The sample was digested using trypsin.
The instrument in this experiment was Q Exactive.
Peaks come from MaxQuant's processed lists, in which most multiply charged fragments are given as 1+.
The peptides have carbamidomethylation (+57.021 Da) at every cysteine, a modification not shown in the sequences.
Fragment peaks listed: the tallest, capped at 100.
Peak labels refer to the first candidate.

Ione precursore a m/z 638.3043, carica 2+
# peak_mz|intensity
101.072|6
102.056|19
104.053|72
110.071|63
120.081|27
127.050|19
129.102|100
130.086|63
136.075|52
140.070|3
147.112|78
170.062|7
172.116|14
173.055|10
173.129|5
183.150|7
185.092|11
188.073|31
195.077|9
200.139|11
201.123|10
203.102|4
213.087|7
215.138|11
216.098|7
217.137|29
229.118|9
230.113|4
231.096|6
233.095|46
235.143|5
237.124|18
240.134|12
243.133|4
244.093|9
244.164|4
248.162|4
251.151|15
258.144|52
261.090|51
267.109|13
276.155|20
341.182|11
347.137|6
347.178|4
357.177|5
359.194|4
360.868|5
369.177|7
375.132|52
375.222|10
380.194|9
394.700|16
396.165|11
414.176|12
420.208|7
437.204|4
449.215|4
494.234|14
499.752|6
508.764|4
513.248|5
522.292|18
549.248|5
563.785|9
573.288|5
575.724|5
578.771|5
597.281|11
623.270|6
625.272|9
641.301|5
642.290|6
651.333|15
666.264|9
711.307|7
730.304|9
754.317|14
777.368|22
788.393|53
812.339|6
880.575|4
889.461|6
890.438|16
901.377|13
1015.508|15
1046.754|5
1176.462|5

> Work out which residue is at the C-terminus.
The residue is lysine (K).

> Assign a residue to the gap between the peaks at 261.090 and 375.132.
Spacing 114.042 -> asparagine (N), residue mass 114.043.

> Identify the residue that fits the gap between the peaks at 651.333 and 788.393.
A difference of 137.060 is observed; it matches histidine (H), residue mass 137.059.

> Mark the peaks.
[(147.11, "y1 +K"), (276.16, "y2 +E"), (375.22, "y3 +V"), (522.29, "y4 +F"), (651.33, "y5 +E"), (788.39, "y6 +H"), (394.70, "y6(2+)"), (1015.51, "y8 +NL"), (261.09, "b2 +ME"), (375.13, "b3 +N"), (625.27, "b5 +LH"), (754.32, "b6 +E"), (901.38, "b7 +F"), (129.10, "y1-H2O"), (130.09, "y1-NH3"), (258.14, "y2-H2O"), (499.75, "y8-NH3(2+)"), (563.79, "y9-H2O(2+)"), (233.10, "a2"), (347.14, "a3"), (597.28, "a5"), (201.12, "internal-VE-CO"), (216.10, "internal-EN-CO"), (229.12, "internal-VE"), (244.09, "internal-EN"), (251.15, "internal-LH"), (267.11, "internal-HE"), (357.18, "internal-ENL"), (380.19, "internal-LHE"), (396.17, "internal-HEF-H2O"), (414.18, "internal-HEF"), (494.23, "internal-ENLH"), (102.06, "immonium E"), (104.05, "immonium M"), (110.07, "immonium H"), (120.08, "immonium F")]

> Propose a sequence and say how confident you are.
MENLHEFVEK (prob. 99%)

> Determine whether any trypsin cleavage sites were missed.
None were missed.